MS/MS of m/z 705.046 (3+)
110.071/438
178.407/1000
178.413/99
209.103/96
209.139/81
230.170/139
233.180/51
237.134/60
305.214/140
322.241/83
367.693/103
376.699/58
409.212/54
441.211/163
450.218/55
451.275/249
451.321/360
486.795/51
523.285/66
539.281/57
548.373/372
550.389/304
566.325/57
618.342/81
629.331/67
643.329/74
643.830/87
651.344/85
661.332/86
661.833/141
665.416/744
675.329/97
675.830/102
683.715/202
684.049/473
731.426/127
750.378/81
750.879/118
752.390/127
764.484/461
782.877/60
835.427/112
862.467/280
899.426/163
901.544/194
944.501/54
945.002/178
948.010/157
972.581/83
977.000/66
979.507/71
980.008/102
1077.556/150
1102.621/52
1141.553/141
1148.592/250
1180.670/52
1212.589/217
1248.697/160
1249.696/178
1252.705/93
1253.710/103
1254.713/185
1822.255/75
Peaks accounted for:
  451.32 y(1) +K(tmtpro)
  550.39 y(2) +V
  665.42 y(3) +D
  764.48 y(4) +V
  901.54 y(5) +H
  451.28 y(5)(2+)
  972.58 y(6) +A
  486.80 y(6)(2+)
  523.29 b(1) +(tmtpro)-W(diox)
  651.34 b(2) +Q
  752.39 b(3) +T
  899.43 b(4) +M(ox)
  1141.55 b(6) +IE
  1212.59 b(7) +A
  675.33 b(8)(2+) +H
  835.43 b(4)-CH4SO
  1077.56 b(6)-CH4SO
  1148.59 b(7)-CH4SO
  683.72 prec-CH4SO(3+)
  110.07 imm(H)
  305.21 intact tag
  675.83 b(8)(2+)+i
  684.05 prec-CH4SO(3+)+i
Interpretation: (tmtpro)-W(diox)QTM(ox)IEAHVDVK(tmtpro)
Posterior probability: 90%
Modified residues: a TMTpro tag on the N-terminus, dioxidation on W1, oxidation on M4 and a TMTpro tag on K12 | Explained intensity: 50% | Bonds covered: 10 of 11 | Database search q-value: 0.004 | Order taken from the database: I5-E6

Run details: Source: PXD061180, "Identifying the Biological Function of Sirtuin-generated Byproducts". Sample origin: Homo sapiens. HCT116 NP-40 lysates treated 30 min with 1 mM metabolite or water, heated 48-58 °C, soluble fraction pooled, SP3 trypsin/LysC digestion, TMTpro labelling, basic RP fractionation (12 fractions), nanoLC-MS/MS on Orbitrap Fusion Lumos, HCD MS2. Sample conditions: strain: HCT116; material: cell lysate; extract: soluble fraction after 48-58 °C heat gradient; multiplexed treatments: water control, O-acetyl-ADP-ribose, ADP-ribose, nicotinamide, NAD, AMP (1 mM each). Digestion protease: trypsin. Fragmentation by HCD; spectra measured on Orbitrap Fusion Lumos.